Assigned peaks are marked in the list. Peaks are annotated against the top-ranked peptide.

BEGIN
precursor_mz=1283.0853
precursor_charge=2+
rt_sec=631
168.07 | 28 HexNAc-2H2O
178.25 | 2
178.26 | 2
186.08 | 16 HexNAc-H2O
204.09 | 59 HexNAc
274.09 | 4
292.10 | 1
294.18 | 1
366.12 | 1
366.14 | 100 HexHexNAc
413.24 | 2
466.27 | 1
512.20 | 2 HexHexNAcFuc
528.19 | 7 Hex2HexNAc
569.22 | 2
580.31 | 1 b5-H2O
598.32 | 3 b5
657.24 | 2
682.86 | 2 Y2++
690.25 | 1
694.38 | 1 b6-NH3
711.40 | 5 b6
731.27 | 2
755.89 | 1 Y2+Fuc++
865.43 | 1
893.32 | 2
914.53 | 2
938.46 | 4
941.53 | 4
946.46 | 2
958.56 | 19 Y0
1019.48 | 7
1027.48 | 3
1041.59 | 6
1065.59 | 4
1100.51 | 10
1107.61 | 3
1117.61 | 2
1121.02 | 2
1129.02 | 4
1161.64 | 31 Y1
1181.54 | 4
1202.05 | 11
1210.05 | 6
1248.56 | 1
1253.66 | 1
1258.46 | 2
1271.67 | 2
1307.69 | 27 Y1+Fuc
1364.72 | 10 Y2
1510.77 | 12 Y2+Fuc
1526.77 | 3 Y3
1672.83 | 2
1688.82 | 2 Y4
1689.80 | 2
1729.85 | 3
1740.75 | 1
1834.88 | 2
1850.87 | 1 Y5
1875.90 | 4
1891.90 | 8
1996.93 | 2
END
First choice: LQKNNITK plus an N-glycan near 1607 Da; its composition is open
Certainty: probable
Observed mass: 2564.156 Da

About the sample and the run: Sample from Homo sapiens. Cleavage enzyme: trypsin. The instrument in this experiment was Orbitrap Fusion Lumos; ions were fragmented by HCD.